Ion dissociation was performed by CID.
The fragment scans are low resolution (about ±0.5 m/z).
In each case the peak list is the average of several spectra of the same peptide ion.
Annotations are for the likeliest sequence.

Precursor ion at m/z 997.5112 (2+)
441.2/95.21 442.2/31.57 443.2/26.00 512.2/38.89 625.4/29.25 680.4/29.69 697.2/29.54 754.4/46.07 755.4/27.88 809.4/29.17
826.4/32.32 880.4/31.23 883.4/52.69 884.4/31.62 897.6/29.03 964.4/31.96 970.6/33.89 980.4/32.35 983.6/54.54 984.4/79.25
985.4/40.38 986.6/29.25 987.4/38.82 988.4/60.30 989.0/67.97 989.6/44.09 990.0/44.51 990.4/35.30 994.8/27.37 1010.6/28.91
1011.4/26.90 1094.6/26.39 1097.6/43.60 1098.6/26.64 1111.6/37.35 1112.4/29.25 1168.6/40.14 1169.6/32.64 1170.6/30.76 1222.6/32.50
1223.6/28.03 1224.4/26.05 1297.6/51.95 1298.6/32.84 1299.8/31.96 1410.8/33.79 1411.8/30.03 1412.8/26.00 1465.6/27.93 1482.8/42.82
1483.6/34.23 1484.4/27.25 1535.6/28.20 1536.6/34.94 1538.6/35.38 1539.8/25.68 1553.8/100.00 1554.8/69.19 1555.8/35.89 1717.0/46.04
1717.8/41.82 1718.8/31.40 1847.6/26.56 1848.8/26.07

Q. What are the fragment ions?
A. y3 +YMK at 441.2; y4 +A at 512.2; y5 +L at 625.4; y6 +E at 754.4; y7 +E at 883.4; y8 +T at 984.4; y9 +L at 1097.6; y10 +A at 1168.6; y11 +E at 1297.6; y12 +I at 1410.8; y13 +Q at 1538.6; b7 at 826.4; b8 +A at 897.6; b9 +L at 1010.6; b10 +T at 1111.6; b13 +EEL at 1482.8; b14 +A at 1553.8; b15 +Y at 1717.0; b6-NH3 at 680.4; b7-NH3 at 809.4; b10-NH3 at 1094.6; b11-H2O at 1222.6; p-H2O++ at 988.4; y3 iso1 at 442.2; y6 iso1 at 755.4; y7 iso1 at 884.4; y8 iso1 at 985.4; y9 iso1 at 1098.6; b10 iso1 at 1112.4; y10 iso1 at 1169.6; y11 iso1 at 1298.6; y12 iso1 at 1411.8; b14 iso1 at 1554.8; b15 iso1 at 1717.8

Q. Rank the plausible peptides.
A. DLNLQIEALTEELAYMK
Probability correct: 0.99

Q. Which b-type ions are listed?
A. b7, b8, b9, b10, b13, b14 and b15.

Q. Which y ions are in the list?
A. y3, y4, y5, y6, y7, y8, y9, y10, y11, y12 and y13.

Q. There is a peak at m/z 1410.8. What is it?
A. Identity of m/z 1410.8: y12 - the last 12 residues (IEALTEELAYMK), charge 1+.

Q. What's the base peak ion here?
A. Ion: b14. m/z: 1553.8. Corresponds to the first 14 residues (DLNLQIEALTEELA), charge 1+.